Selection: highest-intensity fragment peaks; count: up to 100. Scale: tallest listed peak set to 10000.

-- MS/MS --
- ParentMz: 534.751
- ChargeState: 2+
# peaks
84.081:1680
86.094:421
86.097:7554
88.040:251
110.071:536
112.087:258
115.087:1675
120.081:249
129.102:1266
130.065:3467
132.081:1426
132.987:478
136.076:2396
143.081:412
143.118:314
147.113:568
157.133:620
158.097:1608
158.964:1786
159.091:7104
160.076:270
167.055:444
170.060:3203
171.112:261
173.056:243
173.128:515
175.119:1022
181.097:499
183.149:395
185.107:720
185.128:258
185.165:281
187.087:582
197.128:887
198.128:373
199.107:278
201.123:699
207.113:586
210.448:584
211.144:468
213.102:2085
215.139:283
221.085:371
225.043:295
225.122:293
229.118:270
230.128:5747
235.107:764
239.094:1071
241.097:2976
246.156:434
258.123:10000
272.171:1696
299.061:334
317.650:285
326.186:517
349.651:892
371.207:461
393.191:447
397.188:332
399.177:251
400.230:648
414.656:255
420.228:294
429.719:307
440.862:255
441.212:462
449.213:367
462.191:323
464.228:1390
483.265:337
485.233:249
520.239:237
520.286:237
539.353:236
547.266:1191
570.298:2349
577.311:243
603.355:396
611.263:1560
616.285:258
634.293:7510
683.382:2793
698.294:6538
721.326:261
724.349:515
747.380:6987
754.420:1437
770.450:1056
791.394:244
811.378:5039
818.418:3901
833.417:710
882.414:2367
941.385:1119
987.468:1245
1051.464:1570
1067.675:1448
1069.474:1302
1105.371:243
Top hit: WAISM[Oxidation]AM[Oxidation]AR, firm
PTMs: oxidation on M5 and oxidation on M7
Formula: C45H73N13O13S2
Explained intensity: 53%
Bonds covered: 8 of 8
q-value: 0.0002
Species: Nitrososphaera viennensis
Order not fixed by the main ion series: none
Peak assignments: {"86.097": "immonium L/I", "112.087": "immonium R-NH3", "159.091": "immonium W", "175.119": "y1", "230.128": "a2", "246.156": "y2", "258.123": "b2", "317.650": "y6-CH4SO++", "349.651": "y6++", "371.207": "b3", "393.191": "y3", "397.188": "y7-H2O++", "400.230": "y4-CH4SO", "464.228": "y4", "547.266": "y5-CH4SO", "611.263": "y5", "634.293": "y6-CH4SO", "698.294": "y6", "747.380": "y7-CH4SO", "811.378": "y7", "818.418": "y8-CH4SO", "882.414": "y8"}

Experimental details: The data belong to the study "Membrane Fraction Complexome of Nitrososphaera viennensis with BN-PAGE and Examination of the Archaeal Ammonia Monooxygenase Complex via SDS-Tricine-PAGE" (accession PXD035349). Taxonomy: Nitrososphaera viennensis EN76. The sample: strain: EN76; material: membrane fraction; medium: freshwater medium with ammonium chloride and pyruvate; setting: continuous bioreactor culture; extract: n-dodecyl-beta-D-maltoside solubilised membrane proteins, gel bands. Digestion protease: trypsin. Instrument | Q Exactive HF. Peaks come from MaxQuant's processed lists, in which most multiply charged fragments are given as 1+.